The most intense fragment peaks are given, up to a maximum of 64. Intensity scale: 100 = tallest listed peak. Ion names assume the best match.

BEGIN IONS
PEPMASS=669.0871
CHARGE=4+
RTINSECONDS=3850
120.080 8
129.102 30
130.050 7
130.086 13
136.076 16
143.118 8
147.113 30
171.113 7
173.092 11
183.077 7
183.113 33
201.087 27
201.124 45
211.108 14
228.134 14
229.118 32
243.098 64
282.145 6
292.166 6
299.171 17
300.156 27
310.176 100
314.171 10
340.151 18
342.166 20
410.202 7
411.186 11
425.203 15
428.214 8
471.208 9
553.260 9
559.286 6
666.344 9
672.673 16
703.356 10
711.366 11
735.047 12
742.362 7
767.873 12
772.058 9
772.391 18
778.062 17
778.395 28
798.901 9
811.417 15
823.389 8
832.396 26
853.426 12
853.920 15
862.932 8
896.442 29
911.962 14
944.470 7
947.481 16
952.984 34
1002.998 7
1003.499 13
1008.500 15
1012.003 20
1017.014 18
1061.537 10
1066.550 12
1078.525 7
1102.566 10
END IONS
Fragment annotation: {"147.113": "y1 +K", "310.176": "y2 +Y", "425.203": "y3 +D", "553.260": "y4 +Q", "666.344": "y5 +L", "1078.525": "y8 +HFQ", "703.356": "y11^2+ +GNR", "767.873": "y12^2+ +E", "832.396": "y13^2+ +E", "896.442": "y14^2+ +K", "952.984": "y15^2+ +L", "1017.014": "y16^2+ +Q", "1066.550": "y17^2+ +V", "711.366": "y17^3+", "735.047": "y18^3+ +A", "778.062": "y19^3+ +E", "243.098": "b2 +(ac)-AE", "342.166": "b3 +V", "471.208": "b4 +E", "129.102": "y1-H2O", "130.086": "y1-NH3", "292.166": "y2-H2O", "823.389": "y13-H2O^2+", "944.470": "y15-NH3^2+", "1008.500": "y16-NH3^2+", "314.171": "a3", "143.118": "AV-CO internal", "171.113": "AV internal", "173.092": "EA-CO internal", "183.077": "EA-H2O internal", "201.087": "EA internal", "201.124": "EV-CO internal", "211.108": "EV-H2O internal", "228.134": "VQ internal", "229.118": "EV internal", "282.145": "VEA-H2O internal", "299.171": "AVQ internal", "300.156": "VEA internal", "428.214": "EAVQ internal", "120.080": "F immonium", "136.076": "Y immonium", "778.395": "y19^3+ isotope"}
Candidate: (ac)-AEVEAVQLKEEGNRHFQLQDYK
Confidence: 0.99
Chemical formula: C117H181N33O39 | Error: -0.1 ppm | Intensity explained: 74% | Bond coverage: 16 of 21 | Protein match: Protein unc-45 homolog B (UNC45B, Q8IWX7) | Location: 2-23 | Precursor neutral mass: 2672.319 Da

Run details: The sample was sourced from Homo sapiens. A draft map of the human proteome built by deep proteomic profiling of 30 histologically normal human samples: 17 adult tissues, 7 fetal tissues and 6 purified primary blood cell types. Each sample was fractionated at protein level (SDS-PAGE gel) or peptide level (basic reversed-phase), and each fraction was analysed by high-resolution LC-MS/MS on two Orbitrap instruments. Conditions of this sample: clinical group: histologically normal; time: fetal; material: heart; extract: basic reversed-phase peptide fractionation; method: basic reversed-phase fractionation, LTQ Orbitrap Elite; fraction: 19. The digestion used trypsin. Fragmented by HCD.